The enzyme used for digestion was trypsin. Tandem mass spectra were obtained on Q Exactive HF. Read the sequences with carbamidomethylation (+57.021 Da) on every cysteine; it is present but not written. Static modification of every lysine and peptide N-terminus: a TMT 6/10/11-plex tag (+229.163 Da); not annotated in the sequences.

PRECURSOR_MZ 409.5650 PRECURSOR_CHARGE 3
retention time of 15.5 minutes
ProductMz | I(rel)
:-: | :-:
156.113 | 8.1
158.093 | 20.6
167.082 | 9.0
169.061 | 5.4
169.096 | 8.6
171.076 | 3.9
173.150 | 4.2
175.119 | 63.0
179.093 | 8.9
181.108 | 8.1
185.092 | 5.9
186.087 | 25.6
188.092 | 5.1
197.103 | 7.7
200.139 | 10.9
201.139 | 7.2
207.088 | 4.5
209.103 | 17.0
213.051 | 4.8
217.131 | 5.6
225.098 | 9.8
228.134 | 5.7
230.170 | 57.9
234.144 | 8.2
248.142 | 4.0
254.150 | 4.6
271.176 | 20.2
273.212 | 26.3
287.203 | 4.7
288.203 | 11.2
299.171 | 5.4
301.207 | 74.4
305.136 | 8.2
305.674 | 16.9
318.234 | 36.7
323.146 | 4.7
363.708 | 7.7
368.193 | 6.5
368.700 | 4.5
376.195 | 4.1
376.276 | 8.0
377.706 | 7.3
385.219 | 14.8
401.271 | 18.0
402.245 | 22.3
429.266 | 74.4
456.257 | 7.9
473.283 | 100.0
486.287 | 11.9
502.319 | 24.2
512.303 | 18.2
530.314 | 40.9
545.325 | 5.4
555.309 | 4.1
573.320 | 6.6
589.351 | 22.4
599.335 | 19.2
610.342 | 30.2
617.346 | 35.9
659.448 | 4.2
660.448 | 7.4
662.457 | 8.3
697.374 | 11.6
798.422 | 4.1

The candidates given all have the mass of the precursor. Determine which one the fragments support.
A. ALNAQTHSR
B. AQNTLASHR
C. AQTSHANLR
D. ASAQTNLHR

AQTSHANLR, listed as C. Ion types: b and y; matched: 2 for A, 4 for B, 13 for C and 2 for D.

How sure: 99%
Fragment annotation: 175.119 -> y1 +R; 288.203 -> y2 +L; 402.245 -> y3 +N; 473.283 -> y4 +A; 610.342 -> y5 +H; 305.674 -> y5++; 697.374 -> y6 +S; 798.422 -> y7 +T; 301.207 -> b1 +A; 429.266 -> b2 +Q; 530.314 -> b3 +T; 617.346 -> b4 +S; 377.706 -> b5++ +H; 158.093 -> y1-NH3; 271.176 -> y2-NH3; 385.219 -> y3-NH3; 456.257 -> y4-NH3; 512.303 -> b3-H2O; 599.335 -> b4-H2O; 368.700 -> b5-H2O++; 273.212 -> a1; 401.271 -> a2; 502.319 -> a3; 589.351 -> a4; 181.108 -> internal HA-CO; 186.087 -> internal AN; 197.103 -> internal SH-CO; 200.139 -> internal NL-CO; 207.088 -> internal SH-H2O; 209.103 -> internal HA; 225.098 -> internal SH; 228.134 -> internal NL; 299.171 -> internal ANL; 323.146 -> internal HAN; 230.170 -> cleaved tag